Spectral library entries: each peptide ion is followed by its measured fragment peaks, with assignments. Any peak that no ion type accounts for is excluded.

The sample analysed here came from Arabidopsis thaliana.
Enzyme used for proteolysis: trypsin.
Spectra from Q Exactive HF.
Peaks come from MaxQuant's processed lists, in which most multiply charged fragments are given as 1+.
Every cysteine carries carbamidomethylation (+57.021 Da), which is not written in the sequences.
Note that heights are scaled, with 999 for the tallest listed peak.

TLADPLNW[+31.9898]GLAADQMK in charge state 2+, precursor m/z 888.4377
(1490.688,103) [y13] (1375.668,999) [y12]
(1358.636,28) [y12-NH3] (1357.648,23) [y12-H2O]
(1278.614,51) [y11] (1165.531,216) [y10]
(1148.499,12) [y10-NH3] (1147.528,19) [y10-H2O]
(1051.489,87) [y9] (1033.473,113) [y9-H2O]
(833.424,96) [y8] (776.390,22) [y7]
(725.378,30) [b7] (713.361,23) [int PLNW[+31.9898]GL]
(679.826,51) [y12-NH3^2] (663.313,112) [y6]
(611.336,26) [b6] (592.276,89) [y5]
(521.239,55) [y4] (498.257,28) [b5]
(480.248,18) [b5-H2O] (460.220,27) [int W[+31.9898]GLA]
(406.215,33) [y3] (401.203,138) [b4]
(389.184,31) [y3-NH3] (326.174,26) [int DPL]
(325.188,77) [int PLN] (300.154,51) [int LAD]
(286.176,77) [b3] (284.124,29) [int ADP]
(278.152,32) [y2] (268.166,29) [b3-H2O]
(242.149,25) [int GLA] (228.134,19) [int LN]
(215.139,412) [b2] (213.087,18) [int DP]
(211.144,56) [int PL] (197.128,30) [b2-H2O]
(187.144,513) [a2] (185.128,20) [int LA]
(185.093,21) [int DP-CO] (183.149,84) [int PL-CO]
(159.092,25) [Imm-W] (147.113,63) [y1]
(130.086,23) [y1-NH3] (129.103,74) [y1-H2O]
Estimated probability: 90%